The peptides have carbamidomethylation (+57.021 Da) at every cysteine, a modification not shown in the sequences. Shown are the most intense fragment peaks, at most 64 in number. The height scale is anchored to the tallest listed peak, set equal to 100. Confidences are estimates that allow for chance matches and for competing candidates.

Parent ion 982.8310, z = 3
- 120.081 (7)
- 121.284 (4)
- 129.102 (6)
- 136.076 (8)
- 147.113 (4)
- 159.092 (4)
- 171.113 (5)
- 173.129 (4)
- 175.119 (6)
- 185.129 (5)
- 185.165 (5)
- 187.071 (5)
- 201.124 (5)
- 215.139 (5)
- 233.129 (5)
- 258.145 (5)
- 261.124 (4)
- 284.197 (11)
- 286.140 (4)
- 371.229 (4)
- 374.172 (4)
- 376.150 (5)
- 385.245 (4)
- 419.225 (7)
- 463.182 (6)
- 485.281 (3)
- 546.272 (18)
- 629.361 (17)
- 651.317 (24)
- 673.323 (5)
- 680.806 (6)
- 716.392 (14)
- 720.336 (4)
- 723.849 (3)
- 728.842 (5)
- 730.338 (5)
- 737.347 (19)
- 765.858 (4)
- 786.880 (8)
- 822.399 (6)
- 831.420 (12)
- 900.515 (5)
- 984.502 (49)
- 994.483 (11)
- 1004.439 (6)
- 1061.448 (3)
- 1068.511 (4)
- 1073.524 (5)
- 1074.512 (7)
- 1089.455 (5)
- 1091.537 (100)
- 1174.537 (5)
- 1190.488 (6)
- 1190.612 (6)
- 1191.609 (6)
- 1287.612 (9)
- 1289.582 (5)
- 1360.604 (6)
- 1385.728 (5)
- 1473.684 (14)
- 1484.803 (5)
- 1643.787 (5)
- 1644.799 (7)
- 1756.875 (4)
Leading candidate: GLITTDEGSHYLGEVALVPYDSPISNAK
Estimated confidence: 99%
Also possible: nothing close
Mods: none
Molecular formula: C131H204N32O45
Explained intensity: 66%
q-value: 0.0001
Precursor neutral mass: 2945.471 Da
Residues whose order the peaks leave open: G1-L2, T5-Y11, G13-E14, P23-I24, S25-A27
Ions assigned: 147.113: y(1); 419.225: y(4); 629.361: y(6); 716.392: y(7); 831.420: y(8); 994.483: y(9); 1091.537: y(10); 546.272: y(10)²⁺; 1190.612: y(11); 171.113: b(2); 284.197: b(3); 385.245: b(4); 1174.537: b(11); 1287.612: b(12); 1473.684: b(14); 737.347: b(14)²⁺; 786.880: b(15)²⁺; 1643.787: b(16); 822.399: b(16)²⁺; 1756.875: b(17); 129.102: y(1)-H2O; 201.124: y(2)-NH3; 258.145: y(5)-NH3²⁺; 1073.524: y(10)-H2O; 1074.512: y(10)-NH3; 185.129: AL internal; 187.071: EG internal; 215.139: IT internal; 233.129: PY-CO internal; 261.124: PY internal; 286.140: GEV internal; 376.150: PYD internal; 463.182: PYDS internal; 673.323: PYDSPI internal; 136.076: imm(Y); 1191.609: y(11) M+1; 1644.799: b(16) M+1

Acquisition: The sample was digested using trypsin. Instrument used: Orbitrap Exploris 480. Fragmentation used: HCD.